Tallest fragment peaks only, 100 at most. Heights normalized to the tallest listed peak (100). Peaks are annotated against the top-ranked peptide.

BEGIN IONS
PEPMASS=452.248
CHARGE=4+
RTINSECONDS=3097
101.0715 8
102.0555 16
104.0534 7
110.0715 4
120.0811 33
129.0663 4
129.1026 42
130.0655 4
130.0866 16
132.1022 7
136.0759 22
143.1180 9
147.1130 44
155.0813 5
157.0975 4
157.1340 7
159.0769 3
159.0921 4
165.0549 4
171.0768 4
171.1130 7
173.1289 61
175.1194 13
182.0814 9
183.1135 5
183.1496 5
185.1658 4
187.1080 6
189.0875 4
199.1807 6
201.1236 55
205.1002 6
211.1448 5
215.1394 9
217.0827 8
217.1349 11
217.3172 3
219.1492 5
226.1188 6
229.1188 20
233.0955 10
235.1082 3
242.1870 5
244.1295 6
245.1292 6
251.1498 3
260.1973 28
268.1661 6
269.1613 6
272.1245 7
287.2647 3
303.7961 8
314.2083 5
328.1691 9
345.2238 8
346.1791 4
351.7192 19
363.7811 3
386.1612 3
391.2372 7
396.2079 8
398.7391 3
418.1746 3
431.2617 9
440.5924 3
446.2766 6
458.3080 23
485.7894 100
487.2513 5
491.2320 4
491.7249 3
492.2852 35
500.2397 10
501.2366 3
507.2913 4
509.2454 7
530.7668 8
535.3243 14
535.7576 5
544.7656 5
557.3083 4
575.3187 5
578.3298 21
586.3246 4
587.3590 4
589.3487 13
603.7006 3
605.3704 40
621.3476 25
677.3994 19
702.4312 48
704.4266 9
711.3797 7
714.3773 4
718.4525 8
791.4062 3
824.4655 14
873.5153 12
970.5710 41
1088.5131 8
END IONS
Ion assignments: 147.1130 is y1 +K | 260.1973 is y2 +L | 391.2372 is y3 +M | 492.2852 is y4 +T | 605.3704 is y5 +L | 718.4525 is y6 +L | 244.1295 is b2 +KD | 487.2513 is b4 +DK | 586.3246 is b5 +V | 714.3773 is b7 +GA | 509.2454 is b10^2 +SES | 1088.5131 is b11 +A | 544.7656 is b11^2 | 129.1026 is y1-H2O | 130.0866 is y1-NH3 | 242.1870 is y2-H2O | 587.3590 is y5-H2O | 226.1188 is b2-H2O | 171.0768 is b3-H2O^2 | 500.2397 is b10-H2O^2 | 535.7576 is b11-H2O^2 | 328.1691 is int. LTM-H2O | 346.1791 is int. LTM | 102.0555 is immonium E | 104.0534 is immonium M
Hits:
1) KDDKVGASESALLTMLK (secure)
Modifications: none | Molecular formula: C77H136N20O27S | Theoretical neutral mass: 1804.9605 Da | Intensity explained: 27% | Bond coverage: 11 of 16 | Source protein: 60S acidic ribosomal protein P0 (LOC116299765, A0A6P8IEL0) | Residues: 163-179 | Residues the ladder does not order: K1-D2, D3-K4, G6-A7, S8-S10
Likely interfering peptide: VGDIPGIKEWIK/3 at m/z 452.26, with 157.0975 is b2 | 272.1245 is b3 | 446.2766 is y3 | 575.3187 is y4 | 873.5153 is y7 | 970.5710 is y8

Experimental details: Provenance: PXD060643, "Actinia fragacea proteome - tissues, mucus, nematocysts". Taxonomy: Actinia fragacea. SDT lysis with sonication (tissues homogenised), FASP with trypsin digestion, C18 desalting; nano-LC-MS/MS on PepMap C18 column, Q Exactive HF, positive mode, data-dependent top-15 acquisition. Recorded for this sample: extract: SDT buffer protein extract, trypsin digest. Proteolysis: trypsin. Mass spectrometer Q Exactive HF, fragmentation HCD.